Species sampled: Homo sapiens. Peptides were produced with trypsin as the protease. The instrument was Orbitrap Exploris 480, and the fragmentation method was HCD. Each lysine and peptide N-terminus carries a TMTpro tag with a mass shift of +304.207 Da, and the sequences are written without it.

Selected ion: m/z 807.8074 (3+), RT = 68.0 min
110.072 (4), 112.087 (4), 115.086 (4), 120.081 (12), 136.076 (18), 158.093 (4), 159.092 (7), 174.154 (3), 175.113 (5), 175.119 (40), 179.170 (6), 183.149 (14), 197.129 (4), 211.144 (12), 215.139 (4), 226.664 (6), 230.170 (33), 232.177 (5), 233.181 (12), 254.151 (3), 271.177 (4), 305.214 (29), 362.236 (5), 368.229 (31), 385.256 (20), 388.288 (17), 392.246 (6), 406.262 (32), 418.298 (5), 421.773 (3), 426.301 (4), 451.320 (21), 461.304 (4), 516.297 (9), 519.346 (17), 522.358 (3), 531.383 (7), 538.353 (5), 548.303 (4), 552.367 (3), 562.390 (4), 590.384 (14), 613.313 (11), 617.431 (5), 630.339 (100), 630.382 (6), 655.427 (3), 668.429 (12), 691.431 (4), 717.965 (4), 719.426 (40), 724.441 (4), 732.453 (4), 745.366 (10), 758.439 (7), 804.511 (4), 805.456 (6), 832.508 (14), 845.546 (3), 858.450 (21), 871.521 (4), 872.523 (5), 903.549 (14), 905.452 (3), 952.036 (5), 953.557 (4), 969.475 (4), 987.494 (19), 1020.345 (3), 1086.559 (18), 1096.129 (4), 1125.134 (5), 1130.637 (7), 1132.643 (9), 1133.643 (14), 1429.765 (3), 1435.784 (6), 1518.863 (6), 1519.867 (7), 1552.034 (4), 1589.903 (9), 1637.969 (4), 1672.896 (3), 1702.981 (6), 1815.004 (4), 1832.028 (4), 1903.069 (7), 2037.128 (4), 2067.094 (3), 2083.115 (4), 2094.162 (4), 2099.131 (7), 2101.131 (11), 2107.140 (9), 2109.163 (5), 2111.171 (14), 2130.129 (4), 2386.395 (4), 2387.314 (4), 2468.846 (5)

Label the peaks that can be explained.
175.12: y1 +R; 385.26: y3 +PL; 516.30: y4 +M; 630.34: y5 +N; 745.37: y6 +D; 858.45: y7 +L; 987.49: y8 +E; 1086.56: y9 +V; 1518.86: y10 +K; 1589.90: y11 +A; 1702.98: y12 +I; 1832.03: y13 +E; 1903.07: y14 +A; 952.04: y14^2+; 406.26: b1 +T; 519.35: b2 +L; 590.38: b3 +A; 719.43: b4 +E; 832.51: b5 +I; 903.55: b6 +A; 668.43: b7^2+ +K; 717.97: b8^2+ +V; 953.56: b12^2+; 158.09: y1-NH3; 271.18: y2-NH3; 368.23: y3-NH3; 613.31: y5-NH3; 969.48: y8-H2O; 1815.00: y13-NH3; 562.39: a3; 691.43: a4; 804.51: a5; 183.15: int. PL-CO; 211.14: int. PL; 617.43: int. IAK; 732.45: int. AKVE; 112.09: immonium R-NH3; 305.21: cleaved tag; 1519.87: y10 13C

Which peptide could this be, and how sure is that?
TLAEIAKVELDNMPLR
Match probability: 99%